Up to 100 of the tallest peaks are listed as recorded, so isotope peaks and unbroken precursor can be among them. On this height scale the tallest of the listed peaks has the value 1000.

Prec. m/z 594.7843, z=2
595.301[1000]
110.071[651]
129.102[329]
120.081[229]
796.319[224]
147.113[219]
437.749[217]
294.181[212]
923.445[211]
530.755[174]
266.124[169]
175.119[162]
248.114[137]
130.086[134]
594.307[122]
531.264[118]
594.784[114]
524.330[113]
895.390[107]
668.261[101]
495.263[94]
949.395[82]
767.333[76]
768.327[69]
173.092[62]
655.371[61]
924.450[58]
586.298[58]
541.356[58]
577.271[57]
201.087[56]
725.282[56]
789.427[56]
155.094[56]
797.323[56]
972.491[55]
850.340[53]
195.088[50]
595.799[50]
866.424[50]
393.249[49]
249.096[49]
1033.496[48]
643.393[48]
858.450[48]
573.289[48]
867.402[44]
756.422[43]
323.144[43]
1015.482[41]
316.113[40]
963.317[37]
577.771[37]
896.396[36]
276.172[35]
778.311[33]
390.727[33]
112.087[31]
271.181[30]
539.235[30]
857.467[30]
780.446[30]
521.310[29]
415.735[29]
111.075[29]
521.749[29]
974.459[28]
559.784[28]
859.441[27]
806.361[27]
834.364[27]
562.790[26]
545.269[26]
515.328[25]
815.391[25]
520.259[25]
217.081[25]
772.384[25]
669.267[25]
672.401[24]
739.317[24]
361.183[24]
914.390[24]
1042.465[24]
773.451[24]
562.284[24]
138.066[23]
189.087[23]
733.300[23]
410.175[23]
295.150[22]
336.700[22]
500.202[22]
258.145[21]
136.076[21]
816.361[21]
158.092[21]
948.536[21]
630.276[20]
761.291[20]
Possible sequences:
1. GAHGSEEGAVFK (99%)
Mods: none
Formula: C51H77N15O18
Theoretical neutral mass: 1187.5571 Da
Error: -2.6 ppm
Cleavages seen: 9 of 11
Measured neutral mass: 1187.554 Da
Termini: one end was not made by the enzyme
Residues the ladder does not order: G1-A2
Explained peaks: imm(H) at 110.071, imm(H)+i at 111.075, imm(F) at 120.081, y(1)-H2O at 129.102, y(1)-NH3 at 130.086, y(1) at 147.113, SE-CO internal at 189.087, HG internal at 195.088, SE internal at 217.081, b(3)-H2O at 248.114, b(3) at 266.124, y(2)-H2O at 276.172, y(2) at 294.181, a(4) at 295.150, EEG internal at 316.113, b(4) at 323.144, y(3) at 393.249, b(5) at 410.175, y(5) at 521.310, y(10)-H2O²⁺ at 521.749, y(10)²⁺ at 530.755, precursor²⁺ at 594.784, b(7) at 668.261, b(7)+i at 669.267, b(8) at 725.282, a(9) at 768.327, b(9)-H2O at 778.311, b(9) at 796.319, b(9)+i at 797.323, y(8) at 866.424, b(10) at 895.390, b(10)+i at 896.396, y(9) at 923.445, y(9)+i at 924.450, b(11) at 1042.465

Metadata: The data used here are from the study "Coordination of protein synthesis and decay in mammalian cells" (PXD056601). Biological source: Mus musculus. The protease used was trypsin. Fragmentation was carried out by HCD, with Orbitrap Exploris 480 as the instrument.